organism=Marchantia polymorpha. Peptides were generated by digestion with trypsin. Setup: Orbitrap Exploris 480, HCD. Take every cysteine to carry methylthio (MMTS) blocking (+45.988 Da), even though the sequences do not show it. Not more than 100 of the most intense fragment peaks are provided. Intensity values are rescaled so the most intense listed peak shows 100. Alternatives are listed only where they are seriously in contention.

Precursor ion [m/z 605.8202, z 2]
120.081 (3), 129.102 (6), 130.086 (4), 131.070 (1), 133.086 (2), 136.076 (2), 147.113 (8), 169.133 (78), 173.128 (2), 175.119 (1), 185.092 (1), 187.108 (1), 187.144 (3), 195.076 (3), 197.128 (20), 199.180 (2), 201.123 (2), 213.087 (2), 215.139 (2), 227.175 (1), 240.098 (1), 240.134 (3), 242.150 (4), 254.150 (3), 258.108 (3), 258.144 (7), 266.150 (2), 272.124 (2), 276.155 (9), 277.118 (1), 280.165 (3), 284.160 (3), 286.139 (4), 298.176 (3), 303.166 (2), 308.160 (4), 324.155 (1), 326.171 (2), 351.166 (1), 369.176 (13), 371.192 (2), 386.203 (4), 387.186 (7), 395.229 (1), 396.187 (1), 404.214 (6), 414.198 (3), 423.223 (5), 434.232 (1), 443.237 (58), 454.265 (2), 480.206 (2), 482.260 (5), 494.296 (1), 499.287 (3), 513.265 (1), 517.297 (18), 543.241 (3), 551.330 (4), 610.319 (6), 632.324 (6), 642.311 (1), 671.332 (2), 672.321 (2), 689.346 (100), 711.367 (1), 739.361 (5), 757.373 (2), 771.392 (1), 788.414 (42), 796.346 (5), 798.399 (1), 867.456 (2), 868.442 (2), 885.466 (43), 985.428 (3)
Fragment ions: 147.113 is y1+ +K | 276.155 is y2+ +E | 404.214 is y3+ +Q | 517.297 is y4+ +L | 632.324 is y5+ +D | 689.346 is y6+ +G | 788.414 is y7+ +V | 885.466 is y8+ +P | 443.237 is y8++ | 213.087 is b2+ +(pyro)-QT | 326.171 is b3+ +I | 423.223 is b4+ +P | 129.102 is y1-H2O+ | 130.086 is y1-NH3+ | 258.144 is y2-H2O+ | 386.203 is y3-H2O+ | 387.186 is y3-NH3+ | 499.287 is y4-H2O+ | 671.332 is y6-H2O+ | 672.321 is y6-NH3+ | 771.392 is y7-NH3+ | 867.456 is y8-H2O+ | 868.442 is y8-NH3+ | 434.232 is y8-H2O++ | 195.076 is b2-H2O+ | 308.160 is b3-H2O+ | 185.092 is a2+ | 298.176 is a3+ | 395.229 is a4+ | 169.133 is int PV-CO | 187.144 is int TI-CO | 197.128 is int PV | 215.139 is int TI | 240.098 is int QE-H2O | 242.150 is int LQ | 254.150 is int PVG | 258.108 is int QE | 272.124 is int VGD | 286.139 is int GDL | 369.176 is int PVGD | 371.192 is int LQE | 414.198 is int GDLQ | 482.260 is int PVGDL | 610.319 is int PVGDLQ
Sequence: (pyro)-QTIPVGDLQEK 0.99
Modified residues: cyclisation to pyroglutamate on the N-terminus | Monoisotopic mass: 1209.6241 Da | Mass error: +1.4 ppm | Bonds covered: 9 of 10 | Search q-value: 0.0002 | Neutral mass: 1209.626 Da | Order taken from the database: Q1-T2